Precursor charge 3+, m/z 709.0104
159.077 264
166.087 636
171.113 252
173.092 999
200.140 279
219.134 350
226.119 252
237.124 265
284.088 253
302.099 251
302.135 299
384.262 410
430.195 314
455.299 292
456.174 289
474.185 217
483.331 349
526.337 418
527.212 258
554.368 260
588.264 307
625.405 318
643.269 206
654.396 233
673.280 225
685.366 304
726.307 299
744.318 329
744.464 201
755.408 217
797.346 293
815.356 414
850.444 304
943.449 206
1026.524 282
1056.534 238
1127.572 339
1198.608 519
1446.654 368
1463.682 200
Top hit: DAKDSAKESASNAGNKISNAF [90%]
Modifications: none; Formula: C87H141N27O35; Calculated mass: 2124.0083 Da; Mass error: +0.5 ppm; Bonds covered: 6 of 20; Protein match: Plant Late Embryo Abundant (LEA) related (lea-1, H2FLL1); Protein positions: 170-190; Taxon: Caenorhabditis elegans; Neutral mass: 2124.009 Da; Order taken from the database: D1-D4, S5-A6, K7-A13, G14-N15, K16-N19
Marked peaks: 159.08 -> a(2), 166.09 -> y(1), 237.12 -> y(2), 430.20 -> b(4), 588.26 -> b(6), 850.44 -> y(8), 1446.65 -> b(15)

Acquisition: The sample originates from Caenorhabditis elegans. Experimental condition: strain: syp-4::ha(ie29); gfp::cosa-1(meIs8); genotype: HA-tagged SYP-4, GFP-tagged COSA-1; material: meiotic nuclei from germline; time: young adult (48 hours after L1); medium: peptone-enriched nematode growth medium with E. coli OP50; treatment: bait: anti-HA antibody (SYP-4::HA); extract: anti-HA immunoprecipitation, in-gel digestion. The digesting enzyme was chymotrypsin.